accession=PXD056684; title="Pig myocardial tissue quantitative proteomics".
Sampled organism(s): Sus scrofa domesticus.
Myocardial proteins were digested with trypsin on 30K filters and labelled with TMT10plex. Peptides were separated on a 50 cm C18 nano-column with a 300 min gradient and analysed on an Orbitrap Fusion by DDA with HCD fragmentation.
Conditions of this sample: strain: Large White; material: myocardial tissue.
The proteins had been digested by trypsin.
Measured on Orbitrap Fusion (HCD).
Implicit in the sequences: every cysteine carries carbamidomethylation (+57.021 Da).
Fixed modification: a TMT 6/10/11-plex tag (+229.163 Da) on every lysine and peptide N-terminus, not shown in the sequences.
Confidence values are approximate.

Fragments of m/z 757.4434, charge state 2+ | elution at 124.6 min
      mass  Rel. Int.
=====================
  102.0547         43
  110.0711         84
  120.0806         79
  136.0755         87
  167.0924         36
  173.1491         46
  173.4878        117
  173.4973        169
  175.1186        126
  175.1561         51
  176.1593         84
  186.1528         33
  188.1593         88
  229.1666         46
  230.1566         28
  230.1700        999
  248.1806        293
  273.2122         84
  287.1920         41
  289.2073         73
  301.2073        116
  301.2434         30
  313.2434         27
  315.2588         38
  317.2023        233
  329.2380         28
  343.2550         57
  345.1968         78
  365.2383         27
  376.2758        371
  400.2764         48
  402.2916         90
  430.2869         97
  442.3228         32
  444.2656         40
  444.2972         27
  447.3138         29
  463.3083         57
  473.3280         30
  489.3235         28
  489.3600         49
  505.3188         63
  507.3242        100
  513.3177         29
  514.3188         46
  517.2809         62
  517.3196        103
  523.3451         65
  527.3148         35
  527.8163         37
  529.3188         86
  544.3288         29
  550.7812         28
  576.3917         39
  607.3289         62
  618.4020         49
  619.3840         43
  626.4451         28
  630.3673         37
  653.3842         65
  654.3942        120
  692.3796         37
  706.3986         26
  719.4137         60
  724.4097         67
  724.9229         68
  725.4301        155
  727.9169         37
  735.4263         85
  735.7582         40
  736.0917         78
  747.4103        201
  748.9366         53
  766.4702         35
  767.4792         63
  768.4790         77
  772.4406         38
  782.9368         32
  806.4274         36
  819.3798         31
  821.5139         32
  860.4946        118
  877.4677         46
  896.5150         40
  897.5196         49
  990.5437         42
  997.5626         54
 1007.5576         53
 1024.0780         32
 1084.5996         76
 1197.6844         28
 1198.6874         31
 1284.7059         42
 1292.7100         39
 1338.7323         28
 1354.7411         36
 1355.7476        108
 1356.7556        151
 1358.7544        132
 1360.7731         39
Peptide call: SLSTEIFKM
Confidence: 90%
Modified residues: only the fixed ones; Molecular formula: C63[13C]8H118N12[15N]2O19S; Theoretical neutral mass: 1512.8627 Da; Intensity explained: 36%; Backbone bonds with an ion: 7 of 8; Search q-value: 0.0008; Neutral mass: 1512.872 Da; Termini: one end was not made by the enzyme
Fragment annotation: {"102.0547": "imm E", "120.0806": "imm F", "230.1700": "whole tag", "289.2073": "a1", "317.2023": "b1", "402.2916": "a2", "430.2869": "b2", "489.3235": "a3", "507.3242": "y2", "517.3196": "b3", "654.3942": "y3", "719.4137": "a5", "747.4103": "b5", "748.9366": "parent-NH3++", "767.4792": "y4", "860.4946": "b6", "896.5150": "y5", "997.5626": "y6", "1007.5576": "b7", "1084.5996": "y7", "1197.6844": "y8", "1198.6874": "y8 isotope"}